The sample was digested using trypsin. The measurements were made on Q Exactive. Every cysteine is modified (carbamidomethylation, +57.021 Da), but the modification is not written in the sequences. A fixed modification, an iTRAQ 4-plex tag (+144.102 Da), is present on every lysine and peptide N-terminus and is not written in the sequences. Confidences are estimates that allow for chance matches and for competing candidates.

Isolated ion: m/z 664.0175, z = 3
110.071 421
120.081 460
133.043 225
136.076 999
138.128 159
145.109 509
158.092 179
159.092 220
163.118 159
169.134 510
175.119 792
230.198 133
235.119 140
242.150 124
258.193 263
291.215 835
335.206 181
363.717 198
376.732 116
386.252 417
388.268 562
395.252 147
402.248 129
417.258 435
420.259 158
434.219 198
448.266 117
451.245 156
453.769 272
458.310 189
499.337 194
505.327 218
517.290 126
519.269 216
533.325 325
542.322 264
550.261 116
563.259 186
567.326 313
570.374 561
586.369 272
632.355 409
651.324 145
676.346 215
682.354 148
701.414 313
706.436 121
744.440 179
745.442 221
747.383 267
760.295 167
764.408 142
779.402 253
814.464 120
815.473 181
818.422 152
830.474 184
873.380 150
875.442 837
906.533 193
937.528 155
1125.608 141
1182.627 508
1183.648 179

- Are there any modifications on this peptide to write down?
  No, none.

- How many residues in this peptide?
  The peptide has 18 residues.

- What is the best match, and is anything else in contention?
  LSLQTGASNVGAAIEQMR
Match probability: 0.90

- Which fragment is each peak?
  {"y1": 175.119, "y3": 434.219, "y4": 563.259, "y5": 676.346, "y6": 747.383, "y7": 818.422, "y8": 875.442, "b1": 258.193, "b3": 458.310, "b4": 586.369, "b6": 744.440, "b7": 815.473, "y1-17": 158.092, "a1": 230.198, "intact tag": 145.109}

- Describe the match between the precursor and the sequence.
  m/z (calc) = 664.0218; error = -6.4 ppm.